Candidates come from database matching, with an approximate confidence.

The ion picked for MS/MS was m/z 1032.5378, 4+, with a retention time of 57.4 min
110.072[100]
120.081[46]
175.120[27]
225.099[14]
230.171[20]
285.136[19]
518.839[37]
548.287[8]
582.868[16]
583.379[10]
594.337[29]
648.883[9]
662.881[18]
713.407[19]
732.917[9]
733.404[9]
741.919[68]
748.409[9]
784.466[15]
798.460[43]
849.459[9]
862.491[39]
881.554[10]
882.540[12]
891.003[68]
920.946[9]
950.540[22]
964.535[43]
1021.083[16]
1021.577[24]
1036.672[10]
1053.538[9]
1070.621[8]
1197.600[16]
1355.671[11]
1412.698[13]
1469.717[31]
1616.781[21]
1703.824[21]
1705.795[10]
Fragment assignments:
- y1 +R, 175.120
- y4 +LME, 548.287
- y6 +SL, 748.409
- y7 +T, 849.459
- y9 +GF, 1053.538
- y11 +GS, 1197.600
- y13 +GT, 1355.671
- y14 +G, 1412.698
- y15 +G, 1469.717
- y16 +F, 1616.781
- y17 +S, 1703.824
- y18 2+ +H, 920.946
- b4, 1036.672
- b4 2+, 518.839
- b5 2+ +Q, 582.868
- b6 2+ +C(cam), 662.881
- b7 2+ +T, 713.407
- b8 2+ +G, 741.919
- b9 2+ +L, 798.460
- b10 2+ +Q, 862.491
- b11 2+ +G, 891.003
- b12 2+ +F, 964.535
- b13 2+ +L, 1021.083
- b14 2+ +V, 1070.621
- b8-H2O 2+, 732.917
- b8-NH3 2+, 733.404
- internal-HS, 225.099
- internal-FH, 285.136
- imm(H), 110.072
- imm(F), 120.081
- b13 2+ M+1, 1021.577
Putative IDs:
  (tmtpro)-K(tmtpro)LADQC(cam)TGLQGFLVFHSFGGGTGSGFTSLLMER, probability 90%
Elemental formula: C172[13C]14H290N44[15N]4O53S2 | Calculated mass: 4126.1265 Da | Backbone bonds with an ion: 23 of 32 | Neutral mass: 4126.122 Da | Stretches of unproven order: K1-D4, G21-T22, G23-S24, G25-F26, S28-L29, L30-E32

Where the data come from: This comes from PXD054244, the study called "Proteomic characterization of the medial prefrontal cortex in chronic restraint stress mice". The sample was sourced from Mus musculus. Sample conditions: material: medial prefrontal cortex. Proteolytic enzyme: trypsin. Acquisition was done on Orbitrap Fusion Lumos.